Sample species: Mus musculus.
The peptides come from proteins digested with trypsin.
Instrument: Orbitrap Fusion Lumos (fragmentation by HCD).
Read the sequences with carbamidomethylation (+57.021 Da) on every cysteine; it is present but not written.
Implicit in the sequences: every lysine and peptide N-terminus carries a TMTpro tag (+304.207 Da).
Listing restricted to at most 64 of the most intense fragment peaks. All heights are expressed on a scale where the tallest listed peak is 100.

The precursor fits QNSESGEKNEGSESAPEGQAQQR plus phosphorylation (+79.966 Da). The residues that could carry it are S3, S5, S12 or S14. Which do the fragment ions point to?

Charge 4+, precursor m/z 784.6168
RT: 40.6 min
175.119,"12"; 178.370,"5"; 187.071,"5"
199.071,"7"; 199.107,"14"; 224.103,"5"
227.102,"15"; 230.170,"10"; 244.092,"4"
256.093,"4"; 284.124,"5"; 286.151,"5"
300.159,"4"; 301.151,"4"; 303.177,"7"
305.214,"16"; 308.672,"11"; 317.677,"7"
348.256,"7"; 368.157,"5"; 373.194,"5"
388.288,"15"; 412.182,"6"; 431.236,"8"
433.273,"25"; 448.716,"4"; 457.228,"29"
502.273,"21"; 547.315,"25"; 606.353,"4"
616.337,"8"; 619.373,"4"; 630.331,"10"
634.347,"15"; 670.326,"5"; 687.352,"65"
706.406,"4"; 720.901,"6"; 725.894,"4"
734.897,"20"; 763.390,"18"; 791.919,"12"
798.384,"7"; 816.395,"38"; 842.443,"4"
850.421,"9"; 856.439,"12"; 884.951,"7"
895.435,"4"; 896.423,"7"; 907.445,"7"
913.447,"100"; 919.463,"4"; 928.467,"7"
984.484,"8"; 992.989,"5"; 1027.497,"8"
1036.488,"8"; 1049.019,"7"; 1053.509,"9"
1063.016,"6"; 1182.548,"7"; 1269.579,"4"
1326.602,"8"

The modified site is S14, giving QNSESGEKNEGSES(ph)APEGQAQQR. b12++ at 928.467 and b13++ at 992.989 can be matched with the modification on S14, but not with it on S12. For b8++ at 734.897, b9++ at 791.919 and b10++ at 856.439, S14 gives a match and placement on S5 gives none. A modification at S14 accounts for b3+ at 634.347, b8++ at 734.897 and b4+ at 763.390, whereas one at S3 does not.

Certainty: 95%
What each peak is: 175.119 [y1+], 303.177 [y2+], 431.236 [y3+], 502.273 [y4+], 630.331 [y5+], 687.352 [y6+], 816.395 [y7+], 913.447 [y8+], 457.228 [y8++], 984.484 [y9+], 433.273 [b1+], 547.315 [b2+], 634.347 [b3+], 763.390 [b4+], 850.421 [b5+], 907.445 [b6+], 1036.488 [b7+], 734.897 [b8++], 791.919 [b9++], 856.439 [b10++], 884.951 [b11++], 928.467 [b12++], 992.989 [b13++], 286.151 [y2-NH3+], 670.326 [y6-NH3+], 798.384 [y7-H2O+], 895.435 [y8-H2O+], 896.423 [y8-NH3+], 448.716 [y8-NH3++], 1053.509 [y10-H3PO4+], 1182.548 [y11-H3PO4+], 1269.579 [y12-H3PO4+], 1326.602 [y13-H3PO4+], 616.337 [b3-H2O+], 725.894 [b8-H2O++], 919.463 [b12-H2O++], 1027.497 [b14-H3PO4++], 1063.016 [b15-H3PO4++], 606.353 [a3+], 187.071 [internal-GE], 199.107 [internal-PE-CO], 227.102 [internal-PE], 244.092 [internal-NE], 284.124 [internal-PEG], 412.182 [internal-PEGQ], 619.373 [internal-GEK], 706.406 [internal-SGEK], 305.214 [cleaved tag]